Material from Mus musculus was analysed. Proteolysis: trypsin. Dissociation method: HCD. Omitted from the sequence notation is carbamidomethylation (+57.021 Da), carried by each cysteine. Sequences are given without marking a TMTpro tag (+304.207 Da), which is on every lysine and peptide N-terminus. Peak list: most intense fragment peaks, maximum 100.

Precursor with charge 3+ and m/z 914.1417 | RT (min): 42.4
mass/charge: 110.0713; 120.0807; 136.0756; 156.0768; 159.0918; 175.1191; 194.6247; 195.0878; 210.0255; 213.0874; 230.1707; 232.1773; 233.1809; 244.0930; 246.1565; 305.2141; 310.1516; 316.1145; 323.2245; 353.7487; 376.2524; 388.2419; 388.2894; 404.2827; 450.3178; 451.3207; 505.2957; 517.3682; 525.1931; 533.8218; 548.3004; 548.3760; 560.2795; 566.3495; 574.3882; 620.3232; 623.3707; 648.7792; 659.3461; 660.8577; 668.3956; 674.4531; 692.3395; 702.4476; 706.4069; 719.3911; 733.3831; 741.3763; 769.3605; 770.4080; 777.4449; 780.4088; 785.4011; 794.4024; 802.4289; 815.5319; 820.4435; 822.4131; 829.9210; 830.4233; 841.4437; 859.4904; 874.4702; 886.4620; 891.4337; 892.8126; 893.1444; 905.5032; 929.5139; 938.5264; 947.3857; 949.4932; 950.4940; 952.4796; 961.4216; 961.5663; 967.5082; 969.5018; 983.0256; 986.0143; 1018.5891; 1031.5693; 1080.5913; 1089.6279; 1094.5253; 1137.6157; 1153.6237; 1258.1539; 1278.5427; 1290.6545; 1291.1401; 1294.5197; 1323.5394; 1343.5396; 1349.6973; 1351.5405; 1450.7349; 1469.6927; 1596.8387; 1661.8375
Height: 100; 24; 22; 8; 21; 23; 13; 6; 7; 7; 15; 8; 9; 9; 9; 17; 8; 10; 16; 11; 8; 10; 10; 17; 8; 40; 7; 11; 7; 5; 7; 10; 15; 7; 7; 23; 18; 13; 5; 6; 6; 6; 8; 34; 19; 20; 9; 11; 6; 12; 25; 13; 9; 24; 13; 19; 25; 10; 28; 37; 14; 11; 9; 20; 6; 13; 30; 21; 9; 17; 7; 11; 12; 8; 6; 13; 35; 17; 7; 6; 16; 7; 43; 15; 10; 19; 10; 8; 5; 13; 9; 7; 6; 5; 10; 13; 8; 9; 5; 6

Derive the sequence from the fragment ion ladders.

From precursor m/z 914.1417 and charge 3+, the neutral mass comes to 2739.403 Da.

Here is the y series, read from the C-terminus and starting from water plus a proton (19.018):
y1 451.3207: +432.3029 = K(+304.21)
y2 566.3495: +115.0288 = D
y3 623.3707: +57.0212 = G
y4 770.4080: +147.0373 = M(+15.99)
y5 841.4437: +71.0357 = A
y6 969.5018: +128.0581 = Q
y8 1153.6237: +184.1219 = a gap consistent with A + L/I
Gap between the last y ion and the whole peptide (MH+): 1586.79 = an unresolved gap

The b ions, taken from the N-terminus, build up from a proton (1.007):
b1 376.2524: +375.2451 = A with the terminal +304.21
b2 505.2957: +129.0433 = E
b3 620.3232: +115.0275 = D
b4 719.3911: +99.0679 = V
b5 820.4435: +101.0524 = T
b6 967.5082: +147.0647 = F
b7 1080.5913: +113.0831 = L/I
b8 1137.6157: +57.0244 = G
b10 1349.6973: +212.0816 = a gap consistent with D + P
b11 1450.7349: +101.0376 = T

From b 1450.7349, y 1153.6237 and the neutral mass: 137.06 = H

These singly charged ions give only part of the sequence: AEDVTFLG(212.0816 Da)TH(184.1219 Da)QAM[+15.9949]GDK. L = Leu or Ile.

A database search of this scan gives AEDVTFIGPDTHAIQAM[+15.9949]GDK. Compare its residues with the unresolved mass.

212.0816 Da is PD, whose residues add up to 212.080.
184.1219 Da is AI, whose residues add up to 184.121.
Peptide mass: 2739.403 Da (calculated).

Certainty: 99%
Identified fragments: 110.0713 imm(H); 120.0807 imm(F); 213.0874 internal-PD; 305.2141 cleaved tag; 310.1516 internal-THA; 376.2524 b1+; 451.3207 y1+; 505.2957 b2+; 566.3495 y2+; 620.3232 b3+; 623.3707 y3+; 706.4069 y4-CH4SO+; 719.3911 b4+; 770.4080 y4+; 777.4449 y5-CH4SO+; 785.4011 b12-H2O++; 794.4024 b12++; 802.4289 b5-H2O+; 820.4435 b5+; 822.4131 y13-NH3++; 829.9210 b13++; 830.4233 b13++ M+1; 841.4437 y5+; 886.4620 b14++; 892.8126 p-CH4SO+++; 893.1444 p-CH4SO+++ M+1; 905.5032 y6-CH4SO+; 949.4932 b6-H2O+; 950.4940 b15++; 952.4796 y6-NH3+; 967.5082 b6+; 969.5018 y6+; 986.0143 b16++; 1018.5891 y7-CH4SO+; 1080.5913 b7+; 1089.6279 y8-CH4SO+; 1137.6157 b8+; 1153.6237 y8+; 1349.6973 b10+; 1450.7349 b11+; 1596.8387 y13-CH4SO+